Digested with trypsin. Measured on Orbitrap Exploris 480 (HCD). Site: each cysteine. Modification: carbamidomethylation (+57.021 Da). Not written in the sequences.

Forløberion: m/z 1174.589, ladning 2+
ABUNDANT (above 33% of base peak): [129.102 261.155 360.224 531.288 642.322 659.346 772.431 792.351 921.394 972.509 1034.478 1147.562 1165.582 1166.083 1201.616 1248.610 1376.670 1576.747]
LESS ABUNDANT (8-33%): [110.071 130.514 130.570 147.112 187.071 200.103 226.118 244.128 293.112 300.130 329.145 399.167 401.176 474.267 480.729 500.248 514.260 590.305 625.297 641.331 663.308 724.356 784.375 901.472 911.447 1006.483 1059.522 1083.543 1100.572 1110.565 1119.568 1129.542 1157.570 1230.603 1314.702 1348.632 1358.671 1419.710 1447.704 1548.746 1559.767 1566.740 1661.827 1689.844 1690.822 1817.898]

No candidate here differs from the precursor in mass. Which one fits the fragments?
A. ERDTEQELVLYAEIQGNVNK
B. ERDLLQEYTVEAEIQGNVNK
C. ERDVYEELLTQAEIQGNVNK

ERDVYEELLTQAEIQGNVNK (C). A count of matched b and y ions gives 16 for A, 17 for B and 26 for C.

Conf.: 0.99
Assigned peaks:
| m/z | ion |
|---|---|
| 129.102 | y1-H2O |
| 147.112 | y1 |
| 200.103 | int. QA |
| 244.128 | y2-NH3 |
| 261.155 | y2 |
| 293.112 | int. YE |
| 300.130 | int. QGN |
| 329.145 | int. QAE |
| 360.224 | y3 |
| 401.176 | b3 |
| 474.267 | y4 |
| 500.248 | b4 |
| 514.260 | y5-NH3 |
| 531.288 | y5 |
| 642.322 | y6-NH3 |
| 659.346 | y6 |
| 663.308 | b5 |
| 724.356 | b12^2 |
| 772.431 | y7 |
| 792.351 | b6 |
| 901.472 | y8 |
| 921.394 | b7 |
| 972.509 | y9 |
| 1006.483 | a8 |
| 1034.478 | b8 |
| 1083.543 | y10-NH3 |
| 1100.572 | y10 |
| 1119.568 | a9 |
| 1129.542 | b9-H2O |
| 1147.562 | b9 |
| 1165.582 | parent-H2O^2 |
| 1166.083 | parent-NH3^2 |
| 1201.616 | y11 |
| 1230.603 | b10-H2O |
| 1248.610 | b10 |
| 1314.702 | y12 |
| 1376.670 | b11 |
| 1419.710 | a12 |
| 1447.704 | b12 |
| 1548.746 | a13 |
| 1576.747 | b13 |
| 1661.827 | a14 |
| 1689.844 | b14 |
| 1817.898 | b15 |